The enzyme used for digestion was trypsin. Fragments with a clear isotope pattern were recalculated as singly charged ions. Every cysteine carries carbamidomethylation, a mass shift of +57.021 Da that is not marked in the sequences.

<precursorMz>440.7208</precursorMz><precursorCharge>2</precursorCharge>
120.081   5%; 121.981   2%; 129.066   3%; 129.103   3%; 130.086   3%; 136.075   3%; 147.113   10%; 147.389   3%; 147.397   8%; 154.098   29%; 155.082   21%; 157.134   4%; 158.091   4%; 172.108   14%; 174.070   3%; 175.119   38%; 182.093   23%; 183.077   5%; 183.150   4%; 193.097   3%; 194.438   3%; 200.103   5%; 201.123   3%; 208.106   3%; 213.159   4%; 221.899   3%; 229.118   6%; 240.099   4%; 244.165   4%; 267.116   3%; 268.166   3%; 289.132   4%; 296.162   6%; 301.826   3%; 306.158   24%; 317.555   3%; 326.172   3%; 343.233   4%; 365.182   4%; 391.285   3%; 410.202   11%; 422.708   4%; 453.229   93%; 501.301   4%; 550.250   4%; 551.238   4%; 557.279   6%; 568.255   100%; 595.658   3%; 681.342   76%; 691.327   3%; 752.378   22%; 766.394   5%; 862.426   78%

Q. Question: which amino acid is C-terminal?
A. R, arginine.

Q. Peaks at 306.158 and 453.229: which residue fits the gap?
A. Here the gap is 147.071, a match for phenylalanine (F) with its residue mass of 147.068.

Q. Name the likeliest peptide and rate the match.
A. QALDFMR (prob. 99%)

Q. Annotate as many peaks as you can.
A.
120.081: immonium F
158.091: y(1)-NH3
172.108: a(2)
175.119: y(1)
182.093: b(2)-H2O
183.077: b(2)-NH3
200.103: b(2)
201.123: int(LD-CO)
229.118: int(LD)
289.132: y(2)-NH3
296.162: b(3)-NH3
306.158: y(2)
410.202: b(4)-H2O
453.229: y(3)
550.250: y(4)-H2O
557.279: b(5)-H2O
568.255: y(4)
681.342: y(5)
752.378: y(6)

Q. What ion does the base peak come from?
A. m/z: 568.255 | Ion: y(4) | Description: the last 4 residues (DFMR), charge 1+